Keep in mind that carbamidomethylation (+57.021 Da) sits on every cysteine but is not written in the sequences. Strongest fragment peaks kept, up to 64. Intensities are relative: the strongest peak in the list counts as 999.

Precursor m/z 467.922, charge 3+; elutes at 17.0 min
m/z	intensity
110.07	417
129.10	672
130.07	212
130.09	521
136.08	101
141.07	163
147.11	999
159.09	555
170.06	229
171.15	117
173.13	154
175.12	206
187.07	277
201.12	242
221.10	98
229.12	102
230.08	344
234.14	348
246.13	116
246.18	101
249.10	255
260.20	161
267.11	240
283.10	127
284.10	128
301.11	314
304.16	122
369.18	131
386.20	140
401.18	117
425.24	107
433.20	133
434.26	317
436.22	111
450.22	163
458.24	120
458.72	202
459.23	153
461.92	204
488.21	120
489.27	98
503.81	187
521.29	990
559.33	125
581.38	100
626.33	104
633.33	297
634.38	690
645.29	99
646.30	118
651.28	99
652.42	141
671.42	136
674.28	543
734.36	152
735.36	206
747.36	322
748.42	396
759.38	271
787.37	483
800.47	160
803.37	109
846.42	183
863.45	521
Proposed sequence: EHEPSAVAHVVVK
Confidence: 99%
Chemical formula: C62H100N18O19
Theoretical neutral mass: 1400.7412 Da
Share of listed intensity explained: 27%
Cleavages seen: 8 of 12
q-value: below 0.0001
Source protein: FAT atypical cadherin 1 (Fat1, A0A1L1SQU7)
Protein's organism: Mus musculus
Precursor neutral mass: 1400.744 Da
Residues the ladder does not order: E1-H2, P4-A6, H9-V10
Labelled peaks:
147.11	y1
129.10	y1-H2O
130.09	y1-NH3
110.07	immonium H
249.10	b2-H2O
267.11	b2
461.92	precursor-H2O 3+
503.81	y10 2+
173.13	y3 2+
652.42	y6
559.33	y11-H2O 2+
803.37	b8-H2O
246.18	y2
581.38	y5
651.28	b6

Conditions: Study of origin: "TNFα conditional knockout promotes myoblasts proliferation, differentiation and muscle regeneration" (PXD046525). This sample is of Mus musculus origin. Sample details: material: primary myoblasts; genotype: floxed control (Tnf flox); time: 2 days differentiation; extract: cytoplasmic protein fraction. The peptides result from digestion with trypsin. Recorded with HCD fragmentation (instrument: Orbitrap Exploris 480).